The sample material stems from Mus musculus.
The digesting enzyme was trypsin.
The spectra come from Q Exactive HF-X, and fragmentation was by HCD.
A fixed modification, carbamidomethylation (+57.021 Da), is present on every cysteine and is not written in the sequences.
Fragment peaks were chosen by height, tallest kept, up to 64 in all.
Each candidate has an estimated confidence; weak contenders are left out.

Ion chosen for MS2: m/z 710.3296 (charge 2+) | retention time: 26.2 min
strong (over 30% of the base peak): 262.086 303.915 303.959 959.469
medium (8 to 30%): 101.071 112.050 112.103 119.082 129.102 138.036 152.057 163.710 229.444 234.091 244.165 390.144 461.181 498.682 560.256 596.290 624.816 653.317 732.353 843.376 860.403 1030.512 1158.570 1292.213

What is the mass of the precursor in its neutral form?
1418.645 Da = 2 × (m/z − 1.00728).

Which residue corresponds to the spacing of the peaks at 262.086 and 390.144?
Between the peaks lies a gap of 128.058, matching glutamine (Q), for which the residue mass is 128.059.

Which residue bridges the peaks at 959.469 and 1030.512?
For a gap of 71.043, the match is alanine (A), with residue mass 71.037.

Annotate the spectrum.
244.17 y2 +PK; 732.35 y7; 860.40 y8 +Q; 959.47 y9 +V; 1030.51 y10 +A; 1158.57 y11 +Q; 262.09 b2 +TC; 390.14 b3 +Q; 461.18 b4 +A; 560.26 b5 +V; 129.10 y1-H2O; 843.38 y8-NH3; 234.09 a2; 101.07 imm(Q)

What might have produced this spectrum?
TCQAVQTSGDQPK
Certainty: 99%

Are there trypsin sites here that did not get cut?
Zero missed sites.

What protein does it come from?
Alpha-(1,3)-fucosyltransferase 4 (Fut4, Q11127), residues 410 to 422.

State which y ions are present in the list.
y2, y7, y8, y9, y10 and y11.